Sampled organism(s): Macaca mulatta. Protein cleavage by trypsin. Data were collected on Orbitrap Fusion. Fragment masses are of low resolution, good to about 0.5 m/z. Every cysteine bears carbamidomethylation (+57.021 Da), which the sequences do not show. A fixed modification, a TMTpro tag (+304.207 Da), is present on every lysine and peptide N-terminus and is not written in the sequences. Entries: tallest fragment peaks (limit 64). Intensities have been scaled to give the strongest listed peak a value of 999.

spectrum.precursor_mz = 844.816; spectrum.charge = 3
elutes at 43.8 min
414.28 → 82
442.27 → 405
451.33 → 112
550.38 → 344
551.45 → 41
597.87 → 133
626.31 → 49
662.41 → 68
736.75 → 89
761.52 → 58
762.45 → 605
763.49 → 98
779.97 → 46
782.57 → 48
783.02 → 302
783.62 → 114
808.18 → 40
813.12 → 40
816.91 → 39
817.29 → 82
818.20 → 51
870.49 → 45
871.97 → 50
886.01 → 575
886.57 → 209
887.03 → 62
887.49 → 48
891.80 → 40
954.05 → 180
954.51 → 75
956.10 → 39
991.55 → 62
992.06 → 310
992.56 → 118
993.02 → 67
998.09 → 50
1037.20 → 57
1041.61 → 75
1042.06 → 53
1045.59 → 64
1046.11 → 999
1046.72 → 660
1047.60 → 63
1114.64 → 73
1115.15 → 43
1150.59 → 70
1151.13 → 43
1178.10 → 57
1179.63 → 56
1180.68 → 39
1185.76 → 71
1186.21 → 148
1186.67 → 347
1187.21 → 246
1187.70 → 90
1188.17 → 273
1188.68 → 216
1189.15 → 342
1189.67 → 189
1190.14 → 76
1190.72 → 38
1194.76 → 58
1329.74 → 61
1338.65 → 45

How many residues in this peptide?
15 residues in total.

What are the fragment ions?
451.33 y1, 550.38 y2, 762.45 y4, 1194.76 y5, 597.87 y5^2, 954.05 y12^2, 1046.11 y14^2, 442.27 b1, 626.31 b3, 1338.65 b10, 886.01 b11^2, 992.06 b13^2, 1041.61 b14^2, 414.28 a1, 551.45 y2 M+1, 763.49 y4 M+1

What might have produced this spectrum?
HPSPAASQEEKPDVK (prob. 99%)

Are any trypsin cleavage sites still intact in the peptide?
None were missed.

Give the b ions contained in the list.
b1, b3, b10, b11, b13 and b14.

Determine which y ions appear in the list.
y1, y2, y4, y5, y12 and y14.